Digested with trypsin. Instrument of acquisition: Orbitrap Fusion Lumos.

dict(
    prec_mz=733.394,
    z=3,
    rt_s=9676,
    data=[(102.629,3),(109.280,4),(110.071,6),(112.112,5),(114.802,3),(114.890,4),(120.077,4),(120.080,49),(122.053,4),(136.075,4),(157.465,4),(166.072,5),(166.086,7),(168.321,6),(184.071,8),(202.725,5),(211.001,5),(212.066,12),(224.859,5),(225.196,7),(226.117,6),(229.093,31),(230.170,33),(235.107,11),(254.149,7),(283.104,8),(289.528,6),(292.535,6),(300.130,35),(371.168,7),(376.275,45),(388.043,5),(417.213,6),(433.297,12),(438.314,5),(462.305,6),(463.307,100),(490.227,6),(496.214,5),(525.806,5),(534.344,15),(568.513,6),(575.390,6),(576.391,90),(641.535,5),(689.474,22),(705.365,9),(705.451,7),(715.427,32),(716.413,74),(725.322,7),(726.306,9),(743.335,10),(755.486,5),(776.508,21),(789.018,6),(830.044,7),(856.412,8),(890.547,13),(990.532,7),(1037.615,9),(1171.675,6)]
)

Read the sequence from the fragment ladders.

In neutral form, the 3+ precursor at m/z 733.394 has a mass of 2197.160 Da.

y series, reading in from the C-terminus, initial value water plus a proton (19.018):
y1 376.275: +357.257 = K(+229.16)
y2 463.307: +87.032 = S
y3 576.391: +113.084 = L/I
y4 689.474: +113.083 = L/I
y5 776.508: +87.034 = S
y6 890.547: +114.039 = N
y7 1037.615: +147.068 = F
From: last y ion; to: whole peptide (MH+); difference: 1160.55 = a stretch that the mass alone does not identify

b series, read from the N-terminus, beginning at a proton (1.007):
b2 229.093: +228.086 = a gap that could be M + P, or N + N
b3 300.130: +71.037 = A
b4 371.168: +71.038 = A
b ion 743.335: +372.167 = perhaps W + W
b ion 856.412: +113.077 = L/I

The complement of y 1037.615 lies 305.15 from b 856.412: a stretch that the mass alone does not identify

From these steps alone: [228.086 Da]AA[372.167 Da]L[305.15 Da]FNSLLSK(+229.16). L stands for leucine or isoleucine, which have the same mass.

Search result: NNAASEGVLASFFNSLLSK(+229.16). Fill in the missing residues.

- NN: calculated 228.086, observed 228.086
- SEGV: calculated 372.164, observed 372.167
- ASF: calculated 305.138, observed 305.15
Calculated mass 2197.158 Da; observed 2197.160 Da.

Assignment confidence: very high
Peak assignments: {"463.307": "y2", "576.391": "y3", "120.080": "Imm-F", "376.275": "y1", "300.130": "b3", "230.170": "intact tag", "229.093": "b2", "689.474": "y4", "776.508": "y5", "890.547": "y6", "212.066": "b2-NH3", "235.107": "internal-SF", "743.335": "b8", "726.306": "b8-NH3", "1037.615": "y7", "856.412": "b9", "283.104": "b3-NH3", "725.322": "b8-H2O", "371.168": "b4"}